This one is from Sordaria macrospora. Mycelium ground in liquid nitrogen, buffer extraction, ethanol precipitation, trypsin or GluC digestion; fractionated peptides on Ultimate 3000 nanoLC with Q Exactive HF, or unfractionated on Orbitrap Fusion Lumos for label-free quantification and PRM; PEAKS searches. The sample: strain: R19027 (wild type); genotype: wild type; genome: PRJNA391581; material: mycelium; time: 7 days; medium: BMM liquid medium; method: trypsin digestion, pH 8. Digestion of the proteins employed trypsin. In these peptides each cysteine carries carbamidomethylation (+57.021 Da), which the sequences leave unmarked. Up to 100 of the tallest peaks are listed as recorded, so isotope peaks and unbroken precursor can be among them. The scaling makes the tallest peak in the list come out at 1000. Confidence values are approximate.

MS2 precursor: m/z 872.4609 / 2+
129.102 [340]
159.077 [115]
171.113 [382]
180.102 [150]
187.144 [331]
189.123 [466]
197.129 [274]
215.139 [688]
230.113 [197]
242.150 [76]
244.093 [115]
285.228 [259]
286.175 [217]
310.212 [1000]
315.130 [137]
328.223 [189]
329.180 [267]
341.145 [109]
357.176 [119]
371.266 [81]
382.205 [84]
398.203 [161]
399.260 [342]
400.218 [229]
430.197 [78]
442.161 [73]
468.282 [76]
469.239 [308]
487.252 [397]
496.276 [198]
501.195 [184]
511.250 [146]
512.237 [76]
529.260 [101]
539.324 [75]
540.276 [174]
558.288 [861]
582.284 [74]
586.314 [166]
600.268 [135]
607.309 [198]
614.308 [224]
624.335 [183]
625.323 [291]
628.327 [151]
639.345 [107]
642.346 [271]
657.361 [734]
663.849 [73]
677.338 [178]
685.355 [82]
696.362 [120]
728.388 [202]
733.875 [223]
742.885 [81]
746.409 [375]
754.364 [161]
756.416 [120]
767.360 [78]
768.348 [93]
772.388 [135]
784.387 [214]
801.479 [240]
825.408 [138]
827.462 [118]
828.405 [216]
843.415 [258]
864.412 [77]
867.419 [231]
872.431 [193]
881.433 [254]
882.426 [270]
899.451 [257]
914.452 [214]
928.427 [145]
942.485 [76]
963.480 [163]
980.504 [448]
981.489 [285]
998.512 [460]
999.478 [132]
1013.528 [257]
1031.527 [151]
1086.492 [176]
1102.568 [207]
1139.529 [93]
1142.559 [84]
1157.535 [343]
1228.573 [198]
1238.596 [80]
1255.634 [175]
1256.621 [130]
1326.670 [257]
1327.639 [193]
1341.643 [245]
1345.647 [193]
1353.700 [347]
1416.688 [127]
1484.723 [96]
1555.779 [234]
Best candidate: LTIANEADAVKEASAAVA
Probability correct: 99%
Runners-up: none
Modified residues: none
Elemental formula: C74H126N20O28
Calculated monoisotopic mass: 1742.9050 Da
Precursor error: +1.3 ppm
Bond coverage: 12 of 17
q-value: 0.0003
Order not shown by the fragments: L1-T2, N5-E6, K11-E12, S14-A15, V17-A18
Identified fragments: 159.08 AS internal, 171.11 y2-H2O, 187.14 a2, 189.12 y2, 197.13 b2-H2O, 215.14 b2, 230.11 ASA internal, 242.15 y3-H2O, 244.09 NE internal, 286.18 TIA internal, 310.21 b3-H2O, 315.13 ANE internal, 328.22 b3, 329.18 KEA internal, 357.18 ADAV internal, 371.27 a4, 399.26 b4, 400.22 y5-H2O, 496.28 b5-NH3, 607.31 y13-H2O(2+), 624.34 b6-H2O, 625.32 b6-NH3, 628.33 b12(2+), 642.35 b6, 663.85 b13(2+), 696.36 b7-NH3, 728.39 y8-H2O, 733.88 b15-H2O(2+), 742.89 b15(2+), 746.41 y8, 827.46 y9-H2O, 828.41 b8, 881.43 b9-H2O, 882.43 b9-NH3, 899.45 b9, 980.50 b10-H2O, 981.49 b10-NH3, 998.51 b10, 1013.53 y11-H2O, 1031.53 y11, 1102.57 y12, 1255.63 b12, 1326.67 b13, 1327.64 y14-H2O, 1345.65 y14, 1416.69 y15, 1555.78 b16